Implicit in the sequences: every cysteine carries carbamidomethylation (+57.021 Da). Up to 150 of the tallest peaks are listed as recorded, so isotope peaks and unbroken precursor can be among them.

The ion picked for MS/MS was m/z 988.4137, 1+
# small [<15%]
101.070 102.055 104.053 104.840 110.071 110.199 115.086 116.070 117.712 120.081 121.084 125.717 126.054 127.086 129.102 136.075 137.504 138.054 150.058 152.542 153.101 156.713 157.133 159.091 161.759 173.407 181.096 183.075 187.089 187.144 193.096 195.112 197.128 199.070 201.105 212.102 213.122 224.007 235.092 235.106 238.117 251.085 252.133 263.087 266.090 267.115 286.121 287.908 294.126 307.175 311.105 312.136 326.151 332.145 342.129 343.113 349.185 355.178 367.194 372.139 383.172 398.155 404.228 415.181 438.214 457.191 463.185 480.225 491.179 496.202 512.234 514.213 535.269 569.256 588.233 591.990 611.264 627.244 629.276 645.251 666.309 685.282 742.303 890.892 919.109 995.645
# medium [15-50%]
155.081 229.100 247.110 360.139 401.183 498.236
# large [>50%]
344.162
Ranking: {"MPMMPGPPM": "firm, 99%"}
Mods: none
Molecular formula: C42H69N9O10S4
Error: +1.4 ppm
Explained intensity: 80%
Backbone bonds with an ion: 7 of 8
Order taken from the database: M1-P2
Fragment matches: 104.053 is immonium M | 127.086 is internal-PG-CO | 150.058 is y1 | 155.081 is internal-PG | 195.112 is internal-PP | 201.105 is a2 | 229.100 is b2 | 235.092 is internal-MM-CO | 247.110 is y2 | 252.133 is internal-PGP | 263.087 is internal-MM | 286.121 is internal-MPG | 326.151 is y3-H2O | 332.145 is a3 | 344.162 is y3 | 349.185 is internal-PGPP | 360.139 is b3 | 383.172 is y4-H2O | 401.183 is y4 | 457.191 is internal-PMMP | 463.185 is a4 | 491.179 is b4 | 498.236 is y5 | 514.213 is internal-PMMPG | 588.233 is b5 | 611.264 is internal-PMMPGP | 627.244 is b6-H2O | 629.276 is y6 | 645.251 is b6 | 742.303 is b7

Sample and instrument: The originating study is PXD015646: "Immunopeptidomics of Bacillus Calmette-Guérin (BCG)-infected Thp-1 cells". Sample details: organism: Homo sapiens infected with Mycobacterium bovis BCG; strain: THP-1; material: macrophage-like cells (PMA-differentiated); treatment: infection with BCG-GFP; extract: HLA class I-bound peptides (W6/32 immunoprecipitation); fraction: pooled odd HPLC fractions. Proteolytic digestion was not part of the sample preparation. MS instrument: Orbitrap Fusion Lumos.